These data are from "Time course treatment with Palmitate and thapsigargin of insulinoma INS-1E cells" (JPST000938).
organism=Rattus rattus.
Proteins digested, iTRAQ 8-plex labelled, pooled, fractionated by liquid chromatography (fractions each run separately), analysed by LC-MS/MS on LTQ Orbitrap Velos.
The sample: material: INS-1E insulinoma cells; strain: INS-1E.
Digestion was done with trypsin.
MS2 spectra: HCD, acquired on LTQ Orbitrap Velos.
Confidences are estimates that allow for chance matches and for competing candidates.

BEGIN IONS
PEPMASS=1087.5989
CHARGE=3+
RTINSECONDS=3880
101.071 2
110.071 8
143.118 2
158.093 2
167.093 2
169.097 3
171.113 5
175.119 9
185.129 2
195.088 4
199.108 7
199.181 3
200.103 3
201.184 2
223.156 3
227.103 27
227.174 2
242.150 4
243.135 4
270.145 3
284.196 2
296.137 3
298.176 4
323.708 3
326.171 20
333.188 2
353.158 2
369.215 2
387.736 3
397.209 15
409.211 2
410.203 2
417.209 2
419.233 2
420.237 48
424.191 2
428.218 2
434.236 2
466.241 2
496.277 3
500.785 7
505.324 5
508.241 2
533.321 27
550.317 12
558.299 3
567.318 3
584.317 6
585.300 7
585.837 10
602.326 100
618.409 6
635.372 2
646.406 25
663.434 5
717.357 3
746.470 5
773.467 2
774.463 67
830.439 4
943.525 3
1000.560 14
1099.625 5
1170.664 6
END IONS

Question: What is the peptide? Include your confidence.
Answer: [iTRAQ8plex]-DLLQPEVAVALLEAQAGTGHIIDPATSAR, secure

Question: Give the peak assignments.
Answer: 602.326 y6 | 774.463 b4 | 420.237 b1 | 533.321 b2 | 227.103 internal-PE | 646.406 b3 | 326.171 internal-PEV | 397.209 internal-PEVA | 1000.560 b6 | 175.119 y1 | 110.071 imm. H | 199.108 internal-PE-CO | 585.300 y6-NH3 | 1170.664 b8 | 618.409 a3 | 584.317 y6-H2O | 505.324 a2 | 746.470 a4 | 171.113 internal-VA | 1099.625 b7 | 242.150 internal-LQ | 830.439 y8 | 195.088 internal-GH | 243.135 internal-LE | 496.277 internal-PEVAV | 943.525 y9 | 169.097 internal-PA | 270.145 internal-PAT | 717.357 y7 | 567.318 internal-PEVAVA | 200.103 internal-AQ | 199.181 internal-LL-CO | 296.137 internal-TGH | 143.118 internal-VA-CO | 158.093 y1-NH3 | 434.236 y4 | 167.093 internal-GH-CO | 353.158 internal-GTGH | 227.174 internal-LL | 101.071 imm. Q | 185.129 internal-AL | 333.188 y3 | 417.209 y4-NH3 | 284.196 internal-VAL | 428.218 internal-PATSA

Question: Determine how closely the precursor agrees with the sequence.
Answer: The error is +0.9 ppm relative to the theoretical m/z of 1087.5979.